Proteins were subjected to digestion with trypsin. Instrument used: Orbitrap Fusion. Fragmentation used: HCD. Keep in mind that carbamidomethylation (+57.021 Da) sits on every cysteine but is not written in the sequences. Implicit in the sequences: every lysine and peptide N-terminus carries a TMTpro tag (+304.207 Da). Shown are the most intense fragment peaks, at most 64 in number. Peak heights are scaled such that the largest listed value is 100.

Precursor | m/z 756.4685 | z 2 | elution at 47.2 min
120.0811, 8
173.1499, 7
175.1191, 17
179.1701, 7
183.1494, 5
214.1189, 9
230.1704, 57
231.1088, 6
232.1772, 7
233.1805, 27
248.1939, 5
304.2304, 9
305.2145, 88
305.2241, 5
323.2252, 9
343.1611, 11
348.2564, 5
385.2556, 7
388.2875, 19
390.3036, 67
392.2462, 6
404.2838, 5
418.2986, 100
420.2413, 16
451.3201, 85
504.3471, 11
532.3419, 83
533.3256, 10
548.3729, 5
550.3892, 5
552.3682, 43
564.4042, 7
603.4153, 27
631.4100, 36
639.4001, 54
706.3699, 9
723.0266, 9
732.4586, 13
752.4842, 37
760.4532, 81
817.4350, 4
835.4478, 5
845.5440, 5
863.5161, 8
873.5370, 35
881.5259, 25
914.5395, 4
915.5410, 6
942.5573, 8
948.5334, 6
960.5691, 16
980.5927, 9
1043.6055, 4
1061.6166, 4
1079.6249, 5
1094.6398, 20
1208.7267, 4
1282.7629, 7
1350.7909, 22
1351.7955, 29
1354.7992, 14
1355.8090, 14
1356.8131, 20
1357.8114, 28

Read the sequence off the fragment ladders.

Precursor neutral mass is 1510.922 Da (m/z 756.4685, charge state 2+).

y ions: C-terminus first, starting mass water plus a proton (19.018):
y1 451.3201: +432.3023 = K(+304.21)
y2 552.3682: +101.0481 = T
y3 639.4001: +87.0319 = S
y4 752.4842: +113.0841 = L/I
y5 881.5259: +129.0417 = E
y6 980.5927: +99.0668 = V
y7 1094.6398: +114.0471 = N
From: last y ion; to: whole peptide (MH+); difference: 417.29 = L/I with the terminal +304.21

b ions: N-terminus first, starting mass one proton (1.007):
b1 418.2986: +417.2913 = L/I with the terminal +304.21
b2 532.3419: +114.0433 = N
b3 631.4100: +99.0681 = V
b4 760.4532: +129.0432 = E
b5 873.5370: +113.0838 = L/I
b6 960.5691: +87.0321 = S
b7 1061.6166: +101.0475 = T
Delta (MH+ - H2O - last b): 432.30 = K(+304.21)

With a calculated mass of 1510.922 Da, INVELSTK is the matched peptide. Caveat: nothing in these steps tells L from I.

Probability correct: 99%
Fragment ions:
451.32  y1
552.37  y2
639.40  y3
752.48  y4
881.53  y5
980.59  y6
1094.64  y7
418.30  b1
532.34  b2
631.41  b3
760.45  b4
873.54  b5
960.57  b6
1061.62  b7
863.52  y5-H2O
942.56  b6-H2O
1043.61  b7-H2O
390.30  a1
504.35  a2
603.42  a3
732.46  a4
845.54  a5
214.12  internal NV
343.16  internal NVE
305.21  tag ion